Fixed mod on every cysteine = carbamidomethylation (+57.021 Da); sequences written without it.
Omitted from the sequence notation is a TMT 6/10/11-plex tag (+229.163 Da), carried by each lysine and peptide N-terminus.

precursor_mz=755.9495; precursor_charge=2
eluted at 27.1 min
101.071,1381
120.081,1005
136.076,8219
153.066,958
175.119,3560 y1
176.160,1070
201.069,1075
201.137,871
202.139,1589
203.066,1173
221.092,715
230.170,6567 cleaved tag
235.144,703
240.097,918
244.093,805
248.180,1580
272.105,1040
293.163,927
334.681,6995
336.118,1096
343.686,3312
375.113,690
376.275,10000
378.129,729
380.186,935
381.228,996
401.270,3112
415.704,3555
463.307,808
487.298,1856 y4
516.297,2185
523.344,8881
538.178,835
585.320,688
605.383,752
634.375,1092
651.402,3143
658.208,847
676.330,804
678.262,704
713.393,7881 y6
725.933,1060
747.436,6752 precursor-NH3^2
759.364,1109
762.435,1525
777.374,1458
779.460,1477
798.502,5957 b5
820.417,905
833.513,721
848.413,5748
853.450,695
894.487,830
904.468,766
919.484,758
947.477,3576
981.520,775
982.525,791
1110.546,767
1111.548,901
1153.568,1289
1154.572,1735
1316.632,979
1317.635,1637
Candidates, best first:
1. ALLRDPEVNVR (0.90)
Modified residues: only the fixed ones
Molecular formula: C63[13C]4H116N19[15N]O19
Monoisotopic mass: 1509.8830 Da
Intensity explained: 24%
Species: Oceanidesulfovibrio marinus
Measured neutral mass: 1509.884 Da
Order not shown by the fragments: A1-D5, P6-E7, V8-V10

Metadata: The specimen is from Oceanidesulfovibrio marinus. Sample conditions: run type: fraction series; strain: CS1; material: cells. Cleaved with trypsin. Mass spectrometer: Q Exactive Plus. Fragmentation method: HCD.